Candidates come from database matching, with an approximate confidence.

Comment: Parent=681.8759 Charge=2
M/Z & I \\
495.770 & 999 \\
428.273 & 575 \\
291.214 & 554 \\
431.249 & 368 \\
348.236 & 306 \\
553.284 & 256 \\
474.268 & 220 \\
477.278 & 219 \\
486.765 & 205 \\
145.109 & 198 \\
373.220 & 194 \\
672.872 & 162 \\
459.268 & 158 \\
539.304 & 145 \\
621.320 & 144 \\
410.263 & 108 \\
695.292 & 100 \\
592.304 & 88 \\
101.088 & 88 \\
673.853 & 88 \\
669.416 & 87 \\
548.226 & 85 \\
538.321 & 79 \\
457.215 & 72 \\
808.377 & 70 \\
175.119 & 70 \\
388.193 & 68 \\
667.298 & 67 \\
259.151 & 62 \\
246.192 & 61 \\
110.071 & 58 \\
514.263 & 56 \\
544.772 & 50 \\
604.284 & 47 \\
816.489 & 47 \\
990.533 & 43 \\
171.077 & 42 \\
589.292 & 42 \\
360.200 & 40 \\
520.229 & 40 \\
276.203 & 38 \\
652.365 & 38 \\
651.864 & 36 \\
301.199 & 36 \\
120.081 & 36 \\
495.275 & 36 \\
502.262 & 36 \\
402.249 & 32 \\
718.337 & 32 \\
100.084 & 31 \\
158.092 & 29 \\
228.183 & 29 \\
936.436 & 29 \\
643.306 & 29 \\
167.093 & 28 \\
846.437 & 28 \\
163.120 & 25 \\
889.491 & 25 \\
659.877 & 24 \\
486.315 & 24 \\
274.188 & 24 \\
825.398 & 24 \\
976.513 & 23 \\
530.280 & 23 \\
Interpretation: [iTRAQ4plex]-LDELRDEGK[iTRAQ4plex]
Confidence in the match: 99%
Modified residues: an iTRAQ 4-plex tag on the N-terminus and an iTRAQ 4-plex tag on K9
Chemical formula: C52[13C]6H99N15[15N]2O20
Calculated monoisotopic mass: 1361.7394 Da
Precursor error: -1.6 ppm
Share of listed intensity explained: 58%
Backbone bonds with an ion: 7 of 8
From protein: Albumin (ALB, P02768)
Position in protein: 206-214
Organism: Homo sapiens
Observed mass: 1361.737 Da
Stretches of unproven order: L4-R5
Labelled peaks:
mz,ion
145.109,intact tag
274.188,y(1)-17
291.214,y(1)
348.236,y(2)
373.220,b(2)
431.249,y(6)^2+
459.268,y(3)-18
474.268,a(3)
477.278,y(3)
486.765,y(7)-18^2+
495.770,y(7)^2+
502.262,b(3)
514.263,DELR internal
544.772,y(8)-17^2+
553.284,y(8)^2+
592.304,y(4)
672.872,precursor-18^2+
990.533,y(7)

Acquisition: Sample source (organism): Homo sapiens. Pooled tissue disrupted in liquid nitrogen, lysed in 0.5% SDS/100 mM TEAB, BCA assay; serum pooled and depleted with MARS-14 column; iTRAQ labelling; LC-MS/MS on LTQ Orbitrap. Enzymatic digestion was performed using trypsin. How were the spectra acquired? On LTQ Orbitrap, using HCD.